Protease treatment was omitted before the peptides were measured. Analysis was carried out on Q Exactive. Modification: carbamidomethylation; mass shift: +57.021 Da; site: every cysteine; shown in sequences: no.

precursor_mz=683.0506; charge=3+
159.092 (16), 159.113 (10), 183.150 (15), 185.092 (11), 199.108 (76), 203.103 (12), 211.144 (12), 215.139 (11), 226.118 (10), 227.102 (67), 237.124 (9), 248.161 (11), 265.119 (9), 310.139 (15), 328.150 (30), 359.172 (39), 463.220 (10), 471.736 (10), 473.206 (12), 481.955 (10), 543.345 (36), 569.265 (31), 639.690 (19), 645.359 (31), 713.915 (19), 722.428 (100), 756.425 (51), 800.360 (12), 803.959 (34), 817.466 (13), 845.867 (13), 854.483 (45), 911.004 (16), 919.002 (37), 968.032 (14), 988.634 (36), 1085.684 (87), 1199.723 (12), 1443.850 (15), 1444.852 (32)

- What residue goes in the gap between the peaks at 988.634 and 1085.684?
  The gap comes to 97.050. The residue that fits is proline (P), residue mass 97.053.

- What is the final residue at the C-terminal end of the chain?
  K, lysine.

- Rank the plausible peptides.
  #1 IPETYPFNPPKVRFITK | 99%

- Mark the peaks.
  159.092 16 none
159.113 10 none
183.150 15 a2
185.092 11 none
199.108 76 internal PE-CO
203.103 12 none
211.144 12 b2
215.139 11 internal IT
226.118 10 none
227.102 67 internal PE
237.124 9 internal TY-CO
248.161 11 y2
265.119 9 internal TY
310.139 15 internal PET-H2O
328.150 30 internal PET
359.172 39 internal PFN
463.220 10 none
471.736 10 none
473.206 12 none
481.955 10 none
543.345 36 y9++
569.265 31 none
639.690 19 none
645.359 31 y16+++
713.915 19 y12-NH3++
722.428 100 y12++
756.425 51 none
800.360 12 none
803.959 34 y13++
817.466 13 none
845.867 13 none
854.483 45 y14++
911.004 16 none
919.002 37 y15++
968.032 14 none
988.634 36 y8
1085.684 87 y9
1199.723 12 y10
1443.850 15 y12
1444.852 32 none